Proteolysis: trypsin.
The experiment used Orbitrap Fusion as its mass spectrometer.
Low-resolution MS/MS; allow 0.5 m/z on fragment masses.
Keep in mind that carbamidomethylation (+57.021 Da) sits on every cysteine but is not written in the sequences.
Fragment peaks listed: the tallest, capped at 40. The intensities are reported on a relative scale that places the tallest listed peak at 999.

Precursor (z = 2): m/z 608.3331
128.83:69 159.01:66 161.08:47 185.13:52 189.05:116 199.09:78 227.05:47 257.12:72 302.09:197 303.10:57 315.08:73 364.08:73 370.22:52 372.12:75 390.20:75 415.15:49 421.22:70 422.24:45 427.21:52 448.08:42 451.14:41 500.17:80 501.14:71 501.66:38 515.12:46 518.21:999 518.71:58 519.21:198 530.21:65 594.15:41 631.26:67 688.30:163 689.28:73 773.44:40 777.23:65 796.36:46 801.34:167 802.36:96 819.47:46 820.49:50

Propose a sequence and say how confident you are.
GMLILGIPGCGK (confidence 99%)

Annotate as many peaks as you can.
[(364.08, "y3 +CGK"), (421.22, "y4 +G"), (518.21, "y5 +P"), (631.26, "y6 +I"), (688.30, "y7 +G"), (801.34, "y8 +L"), (189.05, "b2 +GM"), (302.09, "b3 +L"), (415.15, "b4 +I"), (500.17, "y5-H2O"), (161.08, "a2"), (689.28, "y7 13C"), (802.36, "y8 13C")]